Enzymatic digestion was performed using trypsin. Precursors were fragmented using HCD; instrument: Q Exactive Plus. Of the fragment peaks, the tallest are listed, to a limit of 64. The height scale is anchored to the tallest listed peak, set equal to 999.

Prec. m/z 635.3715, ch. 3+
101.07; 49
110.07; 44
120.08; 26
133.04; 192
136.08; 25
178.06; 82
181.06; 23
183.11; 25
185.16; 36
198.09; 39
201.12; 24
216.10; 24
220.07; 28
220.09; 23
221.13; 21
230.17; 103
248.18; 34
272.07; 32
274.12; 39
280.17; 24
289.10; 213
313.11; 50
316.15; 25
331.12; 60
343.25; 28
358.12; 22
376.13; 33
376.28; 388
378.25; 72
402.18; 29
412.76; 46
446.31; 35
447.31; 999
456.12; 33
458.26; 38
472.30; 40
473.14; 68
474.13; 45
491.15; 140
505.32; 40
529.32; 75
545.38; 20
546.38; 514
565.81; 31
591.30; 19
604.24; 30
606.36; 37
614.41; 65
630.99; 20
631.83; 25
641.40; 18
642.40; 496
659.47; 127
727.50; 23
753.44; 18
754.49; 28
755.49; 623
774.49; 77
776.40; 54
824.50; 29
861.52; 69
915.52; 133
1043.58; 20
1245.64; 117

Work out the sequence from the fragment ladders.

Given a precursor m/z of 635.3715 and a charge of 3+, the neutral mass equals 1903.093 Da.

Series: y; read from: C-terminus; start: water plus a proton (19.018):
y1 376.28: +357.26 = K(+229.16)
y2 447.31: +71.03 = A
y3 546.38: +99.07 = V
y4 659.47: +113.09 = L/I
y5 774.49: +115.02 = D
y6 861.52: +87.03 = S
Gap from the last y ion to MH+: 1042.58 = a gap of unknown composition

Start at 1.007 (a proton) and follow the b series from the N-terminus:
b1 343.25: +342.24 = L/I with the terminal +229.16
b2 472.30: +129.05 = E
b3 529.32: +57.02 = G
b4 642.40: +113.08 = L/I
b5 755.49: +113.09 = L/I
b6 915.52: +160.03 = C(+57.02)
b7 1043.58: +128.06 = Q
b9 1245.64: +202.06 = perhaps A + M, or D + S (order unknown)

Match = (tmt)-LEGIIC(cam)QSDLVAK(tmt), mass (calc.) = 1903.085 Da. The steps do not tell L from I, so the letters chosen there are not shown by the ladders.

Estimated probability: 0.99
Fragment ions: 376.28 -> y1 | 447.31 -> y2 | 546.38 -> y3 | 659.47 -> y4 | 774.49 -> y5 | 861.52 -> y6 | 343.25 -> b1 | 472.30 -> b2 | 529.32 -> b3 | 642.40 -> b4 | 755.49 -> b5 | 915.52 -> b6 | 1043.58 -> b7 | 1245.64 -> b9 | 614.41 -> a4 | 727.50 -> a5 | 198.09 -> internal-QS-H2O | 216.10 -> internal-QS | 274.12 -> internal-IC(cam) | 289.10 -> internal-C(cam)Q | 313.11 -> internal-QSD-H2O | 316.15 -> internal-SDL | 331.12 -> internal-QSD | 358.12 -> internal-C(cam)QS-H2O | 376.13 -> internal-C(cam)QS | 402.18 -> internal-IC(cam)Q | 491.15 -> internal-C(cam)QSD | 101.07 -> imm. Q | 133.04 -> imm. C(cam) | 230.17 -> cleaved tag